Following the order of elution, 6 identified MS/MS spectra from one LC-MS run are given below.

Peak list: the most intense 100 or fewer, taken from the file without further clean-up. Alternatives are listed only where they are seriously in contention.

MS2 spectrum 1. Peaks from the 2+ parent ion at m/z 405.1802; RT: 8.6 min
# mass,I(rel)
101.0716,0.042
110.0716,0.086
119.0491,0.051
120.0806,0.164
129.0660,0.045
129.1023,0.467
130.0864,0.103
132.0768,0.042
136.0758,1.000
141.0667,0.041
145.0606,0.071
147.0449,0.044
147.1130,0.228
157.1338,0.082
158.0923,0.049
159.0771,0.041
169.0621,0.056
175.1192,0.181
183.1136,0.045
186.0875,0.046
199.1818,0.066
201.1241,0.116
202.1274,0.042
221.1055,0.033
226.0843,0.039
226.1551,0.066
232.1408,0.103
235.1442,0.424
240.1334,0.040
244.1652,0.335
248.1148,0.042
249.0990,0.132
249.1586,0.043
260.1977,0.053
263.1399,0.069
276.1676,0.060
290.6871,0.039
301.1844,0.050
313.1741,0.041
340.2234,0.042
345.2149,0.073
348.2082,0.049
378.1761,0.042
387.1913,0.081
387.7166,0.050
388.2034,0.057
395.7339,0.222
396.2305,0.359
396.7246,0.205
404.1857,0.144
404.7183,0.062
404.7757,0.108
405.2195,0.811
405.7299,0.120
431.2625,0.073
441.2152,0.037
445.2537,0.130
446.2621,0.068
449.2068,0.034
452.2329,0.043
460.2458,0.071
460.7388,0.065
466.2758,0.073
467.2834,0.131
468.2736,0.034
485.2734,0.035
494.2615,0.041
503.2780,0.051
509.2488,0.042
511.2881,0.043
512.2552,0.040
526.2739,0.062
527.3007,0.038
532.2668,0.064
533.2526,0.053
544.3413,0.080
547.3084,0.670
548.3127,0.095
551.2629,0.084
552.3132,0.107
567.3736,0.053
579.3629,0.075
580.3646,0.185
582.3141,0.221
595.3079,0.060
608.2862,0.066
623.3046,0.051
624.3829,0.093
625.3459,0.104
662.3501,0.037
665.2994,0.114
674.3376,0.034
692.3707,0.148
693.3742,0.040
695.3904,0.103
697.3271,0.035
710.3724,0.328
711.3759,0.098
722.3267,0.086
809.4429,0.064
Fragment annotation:
m/z 120.0806: Imm-F
m/z 145.0606: b2
m/z 158.0923: y1-NH3
m/z 175.1192: y1
m/z 232.1408: y2
m/z 533.2526: y5-H2O
m/z 551.2629: y5
m/z 608.2862: y6
m/z 665.2994: y7
m/z 722.3267: y8
Best match: SGGGFGDGR
Reliability: 90%
PTMs: none
Elemental formula: C32H48N12O13
Backbone bonds with an ion: 6 of 8
Protein match: TonB-dependent receptor plug (Celly_1082, F0REV6)
Location: 153-161
Further peaks fit a co-eluting peptide: VYTTTPK (2+, m/z 405.22): y1 147.1130, y2 244.1652, b2 263.1399, y3 345.2149, y4 446.2621, y5 547.3084, y6 710.3724

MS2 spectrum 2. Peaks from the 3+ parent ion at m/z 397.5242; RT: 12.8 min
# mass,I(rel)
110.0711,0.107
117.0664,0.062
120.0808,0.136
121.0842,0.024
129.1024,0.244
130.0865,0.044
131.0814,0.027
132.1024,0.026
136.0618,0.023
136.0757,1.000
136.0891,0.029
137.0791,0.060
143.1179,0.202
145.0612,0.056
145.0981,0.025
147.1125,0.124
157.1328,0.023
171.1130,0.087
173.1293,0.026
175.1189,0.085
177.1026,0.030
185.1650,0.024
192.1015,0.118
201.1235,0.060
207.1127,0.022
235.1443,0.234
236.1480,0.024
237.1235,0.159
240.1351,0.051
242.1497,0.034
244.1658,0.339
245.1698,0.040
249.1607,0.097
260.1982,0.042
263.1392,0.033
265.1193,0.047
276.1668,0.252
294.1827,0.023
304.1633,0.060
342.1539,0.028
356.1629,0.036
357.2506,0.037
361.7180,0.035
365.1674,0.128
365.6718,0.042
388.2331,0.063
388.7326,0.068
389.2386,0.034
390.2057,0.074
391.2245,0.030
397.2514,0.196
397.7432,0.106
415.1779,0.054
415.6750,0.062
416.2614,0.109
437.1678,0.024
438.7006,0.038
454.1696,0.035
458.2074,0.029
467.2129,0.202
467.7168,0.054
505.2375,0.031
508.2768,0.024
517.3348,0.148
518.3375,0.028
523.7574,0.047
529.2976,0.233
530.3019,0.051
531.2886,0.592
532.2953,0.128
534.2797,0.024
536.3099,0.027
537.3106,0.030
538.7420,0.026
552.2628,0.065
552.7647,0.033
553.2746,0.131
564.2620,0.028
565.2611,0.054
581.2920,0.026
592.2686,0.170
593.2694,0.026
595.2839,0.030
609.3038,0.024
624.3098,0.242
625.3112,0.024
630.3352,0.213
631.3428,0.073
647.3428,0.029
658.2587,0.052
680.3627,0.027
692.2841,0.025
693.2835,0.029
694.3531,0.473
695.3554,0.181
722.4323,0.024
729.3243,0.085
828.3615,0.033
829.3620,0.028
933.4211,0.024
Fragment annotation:
m/z 110.0711: Imm-H
m/z 117.0664: a2
m/z 120.0808: Imm-F
m/z 121.0842: Imm-F isotope
m/z 145.0612: b2
m/z 175.1189: y1
m/z 240.1351: b3-H2O
m/z 276.1668: y2
m/z 356.1629: y6-H2O 2+
m/z 365.1674: y6 2+
m/z 365.6718: y6 2+ isotope
m/z 438.7006: y7 2+
m/z 458.2074: b9 2+
m/z 467.2129: y8 2+
m/z 467.7168: y8 2+ isotope
m/z 505.2375: y4
m/z 523.7574: y9 2+
m/z 552.2628: y10 2+
m/z 552.7647: y10 2+ isotope
m/z 581.2920: b6-H2O
m/z 592.2686: y5
m/z 593.2694: y5 isotope
m/z 729.3243: y6
m/z 933.4211: y8
Best match: SGIGFHSNDTR
Reliability: 99%
PTMs: none
Elemental formula: C49H75N17O18
Backbone bonds with an ion: 9 of 10
Protein match: TonB-dependent receptor (Celly_3126, F0RDY8)
Location: 522-532

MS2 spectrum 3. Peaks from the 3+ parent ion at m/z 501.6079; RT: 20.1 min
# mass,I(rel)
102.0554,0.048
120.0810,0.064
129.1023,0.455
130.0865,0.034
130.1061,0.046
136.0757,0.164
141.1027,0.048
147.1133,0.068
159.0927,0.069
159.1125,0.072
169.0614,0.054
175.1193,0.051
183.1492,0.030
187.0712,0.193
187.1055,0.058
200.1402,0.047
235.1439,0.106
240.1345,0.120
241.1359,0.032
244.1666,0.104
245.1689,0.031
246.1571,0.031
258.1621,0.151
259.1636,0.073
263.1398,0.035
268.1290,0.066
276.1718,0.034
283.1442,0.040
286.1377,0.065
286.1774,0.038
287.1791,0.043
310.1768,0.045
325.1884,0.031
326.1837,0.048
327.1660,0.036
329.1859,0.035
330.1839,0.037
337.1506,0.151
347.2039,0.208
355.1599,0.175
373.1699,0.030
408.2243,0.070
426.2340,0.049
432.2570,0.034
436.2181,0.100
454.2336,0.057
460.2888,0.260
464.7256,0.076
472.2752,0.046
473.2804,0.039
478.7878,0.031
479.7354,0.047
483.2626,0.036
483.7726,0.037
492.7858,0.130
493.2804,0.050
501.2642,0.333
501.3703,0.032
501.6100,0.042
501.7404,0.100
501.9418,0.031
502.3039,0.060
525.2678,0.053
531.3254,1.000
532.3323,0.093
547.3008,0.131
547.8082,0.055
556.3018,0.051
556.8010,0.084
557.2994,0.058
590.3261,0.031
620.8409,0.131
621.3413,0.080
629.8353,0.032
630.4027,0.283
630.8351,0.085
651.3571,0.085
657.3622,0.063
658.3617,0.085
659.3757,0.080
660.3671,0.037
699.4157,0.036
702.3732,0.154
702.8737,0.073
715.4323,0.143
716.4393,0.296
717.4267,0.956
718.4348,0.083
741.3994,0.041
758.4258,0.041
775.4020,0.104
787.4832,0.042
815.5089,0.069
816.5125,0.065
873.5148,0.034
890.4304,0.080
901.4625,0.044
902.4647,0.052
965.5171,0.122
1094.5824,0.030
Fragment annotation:
m/z 102.0554: Imm-E
m/z 120.0810: Imm-F
m/z 129.1023: y1-H2O
m/z 130.0865: y1-NH3
m/z 130.1061: y1-H2O isotope
m/z 136.0757: Imm-Y
m/z 147.1133: y1
m/z 235.1439: a2
m/z 263.1398: b2
m/z 310.1768: y2
m/z 326.1837: y5 2+
m/z 483.2626: y8 2+
m/z 501.6100: precursor 3+
m/z 501.9418: precursor 3+ isotope
m/z 547.3008: y9 2+
m/z 620.8409: y10 2+
m/z 621.3413: y10 2+ isotope
m/z 651.3571: y5
m/z 702.3732: y11 2+
m/z 702.8737: y11 2+ isotope
m/z 965.5171: y8
Best match: VYFKGEKPMLYK
Reliability: 90%
PTMs: none
Elemental formula: C73H111N15O17S
Backbone bonds with an ion: 7 of 11
Protein match: Two component transcriptional regulator, LytTR family (Celly_2119, F0REG5)
Location: 173-184
Further peaks fit a co-eluting peptide: EGVSVAITAR (2+, m/z 501.78): y1 175.1193, b2 187.0712, y2 246.1571, y3 347.2039, b4 373.1699, y4 460.2888, y5 531.3254, y7 717.4267, y9 873.5148

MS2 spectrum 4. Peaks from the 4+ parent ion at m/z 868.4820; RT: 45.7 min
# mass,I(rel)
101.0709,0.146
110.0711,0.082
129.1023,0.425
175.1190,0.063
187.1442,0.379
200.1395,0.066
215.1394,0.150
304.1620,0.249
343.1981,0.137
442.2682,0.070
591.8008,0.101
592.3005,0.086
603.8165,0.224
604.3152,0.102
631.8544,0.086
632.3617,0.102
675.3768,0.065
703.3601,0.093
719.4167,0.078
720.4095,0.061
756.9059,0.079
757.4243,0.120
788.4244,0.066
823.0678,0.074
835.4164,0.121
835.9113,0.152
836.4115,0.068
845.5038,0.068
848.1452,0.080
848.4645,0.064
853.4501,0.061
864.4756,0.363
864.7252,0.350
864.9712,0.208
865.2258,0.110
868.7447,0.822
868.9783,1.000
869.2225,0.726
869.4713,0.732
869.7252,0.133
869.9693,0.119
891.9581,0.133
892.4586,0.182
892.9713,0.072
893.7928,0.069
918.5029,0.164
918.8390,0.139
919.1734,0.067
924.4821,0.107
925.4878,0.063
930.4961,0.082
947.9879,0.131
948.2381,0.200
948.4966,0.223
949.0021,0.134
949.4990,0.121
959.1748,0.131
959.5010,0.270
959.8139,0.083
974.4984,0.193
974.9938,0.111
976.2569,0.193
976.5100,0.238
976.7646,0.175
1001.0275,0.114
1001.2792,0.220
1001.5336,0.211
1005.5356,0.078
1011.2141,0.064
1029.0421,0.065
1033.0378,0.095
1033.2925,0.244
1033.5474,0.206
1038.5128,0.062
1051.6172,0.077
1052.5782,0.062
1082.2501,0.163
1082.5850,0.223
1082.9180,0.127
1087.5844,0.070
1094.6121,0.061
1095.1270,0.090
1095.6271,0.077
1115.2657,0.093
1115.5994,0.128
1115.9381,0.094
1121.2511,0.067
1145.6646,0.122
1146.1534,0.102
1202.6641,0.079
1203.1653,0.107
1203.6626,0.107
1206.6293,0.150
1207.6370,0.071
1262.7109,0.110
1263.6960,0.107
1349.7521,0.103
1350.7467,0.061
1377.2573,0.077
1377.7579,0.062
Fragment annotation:
m/z 110.0711: Imm-H
m/z 175.1190: y1
m/z 591.8008: b10 2+
m/z 592.3005: b10 2+ isotope
m/z 631.8544: y11 2+
m/z 632.3617: y11 2+ isotope
m/z 675.3768: y12 2+
m/z 719.4167: b6
m/z 835.4164: b15 2+
m/z 835.9113: b15 2+ isotope
m/z 836.4115: b15 2+ 2nd isotope
m/z 853.4501: y7
m/z 891.9581: b16 2+
m/z 892.4586: b16 2+ isotope
m/z 924.4821: y8
m/z 925.4878: y8 isotope
m/z 930.4961: b8
m/z 948.4966: b17 2+
m/z 949.0021: b17 2+ isotope
m/z 949.4990: b17 2+ 2nd isotope
m/z 1052.5782: y9
m/z 1202.6641: y22 2+
m/z 1203.1653: y22 2+ isotope
m/z 1203.6626: y22 2+ 2nd isotope
m/z 1262.7109: y11
m/z 1349.7521: y12
m/z 1350.7467: y12 isotope
Best match: KVNTYLPNHDTSGLEILILSPLKATEYTLAR
Reliability: 90%
PTMs: none
Elemental formula: C157H256N40O48
Backbone bonds with an ion: 13 of 30
Protein match: Isocitrate dehydrogenase [NADP] (Celly_0015, F0RFA8)
Location: 497-527

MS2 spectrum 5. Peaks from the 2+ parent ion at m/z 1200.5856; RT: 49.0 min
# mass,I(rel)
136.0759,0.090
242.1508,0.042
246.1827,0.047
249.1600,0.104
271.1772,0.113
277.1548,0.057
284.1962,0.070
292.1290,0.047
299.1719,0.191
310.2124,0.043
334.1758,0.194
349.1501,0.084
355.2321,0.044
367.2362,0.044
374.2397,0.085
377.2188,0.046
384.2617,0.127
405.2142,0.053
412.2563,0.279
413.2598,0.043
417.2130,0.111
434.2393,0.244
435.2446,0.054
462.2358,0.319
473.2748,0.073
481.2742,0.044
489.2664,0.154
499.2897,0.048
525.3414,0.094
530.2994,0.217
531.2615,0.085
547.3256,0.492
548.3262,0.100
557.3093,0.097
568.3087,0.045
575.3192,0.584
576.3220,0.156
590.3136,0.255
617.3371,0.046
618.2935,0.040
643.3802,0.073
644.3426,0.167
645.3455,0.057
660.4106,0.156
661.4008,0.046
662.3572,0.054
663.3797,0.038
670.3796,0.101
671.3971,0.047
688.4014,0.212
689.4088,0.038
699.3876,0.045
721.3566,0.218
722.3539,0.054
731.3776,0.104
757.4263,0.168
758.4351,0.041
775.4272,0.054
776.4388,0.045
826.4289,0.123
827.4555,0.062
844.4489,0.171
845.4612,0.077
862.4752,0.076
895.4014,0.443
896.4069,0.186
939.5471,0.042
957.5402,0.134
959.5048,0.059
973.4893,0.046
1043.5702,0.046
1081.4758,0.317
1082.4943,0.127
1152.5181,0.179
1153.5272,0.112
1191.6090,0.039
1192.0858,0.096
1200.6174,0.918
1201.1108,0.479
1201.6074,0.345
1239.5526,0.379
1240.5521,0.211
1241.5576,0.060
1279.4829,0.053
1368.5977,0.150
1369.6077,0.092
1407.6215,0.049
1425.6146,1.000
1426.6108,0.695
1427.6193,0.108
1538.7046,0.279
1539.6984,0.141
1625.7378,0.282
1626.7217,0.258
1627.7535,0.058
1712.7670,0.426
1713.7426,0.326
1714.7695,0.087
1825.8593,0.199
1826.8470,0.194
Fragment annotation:
m/z 136.0759: Imm-Y
m/z 242.1508: internal AGL
m/z 246.1827: y2
m/z 249.1600: a2
m/z 277.1548: b2
m/z 284.1962: internal GLL
m/z 292.1290: internal YGA
m/z 299.1719: internal GAGL
m/z 334.1758: b3
m/z 349.1501: internal YGAG
m/z 355.2321: internal AGLL
m/z 374.2397: y3
m/z 377.2188: a4
m/z 405.2142: b4
m/z 434.2393: a5
m/z 435.2446: a5 isotope
m/z 462.2358: b5
m/z 489.2664: y4
m/z 547.3256: a6
m/z 548.3262: a6 isotope
m/z 557.3093: b6-H2O
m/z 575.3192: b6
m/z 576.3220: b6 isotope
m/z 590.3136: y5
m/z 660.4106: a7
m/z 688.4014: b7
m/z 689.4088: b7 isotope
m/z 721.3566: y6
m/z 722.3539: y6 isotope
m/z 757.4263: b8-H2O
m/z 758.4351: b8-H2O isotope
m/z 775.4272: b8
m/z 844.4489: b9-H2O
m/z 862.4752: b9
m/z 895.4014: y7
m/z 896.4069: y7 isotope
m/z 957.5402: b10-H2O
m/z 1081.4758: y8
m/z 1152.5181: y9
m/z 1153.5272: y9 isotope
m/z 1239.5526: y10
m/z 1240.5521: y10 isotope
m/z 1241.5576: y10 2nd isotope
m/z 1368.5977: y11
m/z 1369.6077: y11 isotope
m/z 1425.6146: y12
m/z 1426.6108: y12 isotope
m/z 1427.6193: y12 2nd isotope
m/z 1538.7046: y13
m/z 1539.6984: y13 isotope
m/z 1625.7378: y14
m/z 1712.7670: y15
m/z 1825.8593: y16
m/z 1826.8470: y16 isotope
Best match: IYGAGLLSSIGESAWC[+71.0371]MTDQVK
Reliability: 90%
Protein match: Phenylalanine 4-monooxygenase (Celly_0690, F0RBQ8)
Location: 231-252

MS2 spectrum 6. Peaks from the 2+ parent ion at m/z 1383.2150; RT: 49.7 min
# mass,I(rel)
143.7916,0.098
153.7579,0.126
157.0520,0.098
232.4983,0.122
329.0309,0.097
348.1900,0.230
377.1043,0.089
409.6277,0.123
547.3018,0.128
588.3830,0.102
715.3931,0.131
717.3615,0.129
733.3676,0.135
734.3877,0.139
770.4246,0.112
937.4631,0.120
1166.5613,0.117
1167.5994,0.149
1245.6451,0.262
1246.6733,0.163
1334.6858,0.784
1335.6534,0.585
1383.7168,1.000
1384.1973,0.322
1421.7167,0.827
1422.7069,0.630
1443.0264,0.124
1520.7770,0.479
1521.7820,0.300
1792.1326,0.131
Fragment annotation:
m/z 348.1900: b3
m/z 547.3018: y4
m/z 733.3676: y5
m/z 937.4631: y7
m/z 1166.5613: y10
m/z 1245.6451: b12
m/z 1334.6858: y12
m/z 1421.7167: y13
m/z 1520.7770: y14
m/z 1521.7820: y14 isotope
Best match: YLAVAESGLQNVVSPAGATGFWQIMR
Reliability: 90%
PTMs: none
Elemental formula: C125H193N33O36S
Backbone bonds with an ion: 8 of 25
Protein match: Lytic transglycosylase catalytic (Celly_0168, F0RGH8)
Location: 119-144

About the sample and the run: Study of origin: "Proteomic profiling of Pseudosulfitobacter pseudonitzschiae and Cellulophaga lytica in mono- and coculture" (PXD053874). Organisms in this study: Cellulophaga lytica and Pseudosulfitobacter pseudonitzschiae. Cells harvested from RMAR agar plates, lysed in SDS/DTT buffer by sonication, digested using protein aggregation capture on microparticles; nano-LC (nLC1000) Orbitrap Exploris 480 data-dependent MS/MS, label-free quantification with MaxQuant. Conditions of this sample: material: cells from agar colonies; medium: RMAR agar (1.2% agar). Protease used: trypsin. The peptide ions were fragmented by HCD; the mass spectrometer was Orbitrap Exploris 480.